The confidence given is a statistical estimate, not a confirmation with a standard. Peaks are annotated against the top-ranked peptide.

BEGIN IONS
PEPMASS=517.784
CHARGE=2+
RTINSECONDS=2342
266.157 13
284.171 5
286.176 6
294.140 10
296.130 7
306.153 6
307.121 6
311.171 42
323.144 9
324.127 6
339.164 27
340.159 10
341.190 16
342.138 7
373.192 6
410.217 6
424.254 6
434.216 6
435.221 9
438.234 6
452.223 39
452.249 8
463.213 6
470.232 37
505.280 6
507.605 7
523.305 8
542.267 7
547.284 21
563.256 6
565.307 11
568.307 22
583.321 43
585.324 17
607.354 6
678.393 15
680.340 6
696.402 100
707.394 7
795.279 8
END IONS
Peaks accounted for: y2 284.171, y3 341.190, y4 470.232, y5 583.321, y6 696.402, b3 339.164, b4 452.249, y4-H2O 452.223, y5-H2O 565.307, y6-H2O 678.393, b4-NH3 435.221, a3 311.171, a4 424.254, internal EGH 324.127
Potential peptides:
1. (-17.03)-QNILLEGHK [near certain]
Modified residues: cyclisation to pyroglutamate on the N-terminus
Elemental formula: C46H75N13O14
Share of listed intensity explained: 62%
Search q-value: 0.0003

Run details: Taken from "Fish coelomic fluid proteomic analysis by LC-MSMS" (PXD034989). Protein cleavage by trypsin. The mass spectrometer used for acquisition was timsTOF Pro.